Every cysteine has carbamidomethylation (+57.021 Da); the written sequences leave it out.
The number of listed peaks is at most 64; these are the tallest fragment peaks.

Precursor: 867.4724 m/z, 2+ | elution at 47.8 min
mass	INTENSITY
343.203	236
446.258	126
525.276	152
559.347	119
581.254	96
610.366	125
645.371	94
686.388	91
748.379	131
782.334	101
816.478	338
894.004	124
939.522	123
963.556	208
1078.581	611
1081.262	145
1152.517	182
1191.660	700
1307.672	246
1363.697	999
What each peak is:
- 446.258: y4
- 525.276: b6-H2O
- 559.347: y5
- 816.478: y8
- 963.556: y9
- 1078.581: y10
- 1191.660: y11
- 1363.697: y13
First choice: SLGLGDLDFSAVIEAVK, 90%
Theoretical neutral mass: 1732.9247 Da | Error: +3.2 ppm | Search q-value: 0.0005 | Observed mass: 1732.930 Da | Order taken from the database: S1-L4, G5-D6, S10-V12, E14-K17

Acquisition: Sample: Arabidopsis thaliana. In vivo substrate trapping of the chloroplast chaperone CLPC1 in Arabidopsis thaliana. Rosette leaf extracts from plants expressing STREPII-tagged CLPC1 wild type or a Walker B trap mutant were affinity purified and analysed by gel-slice LC-MS/MS to find enriched interactors. Experimental condition: material: rosette leaf, StrepTactin affinity eluate. The enzyme used for digestion was trypsin. The peptides were measured on Q Exactive.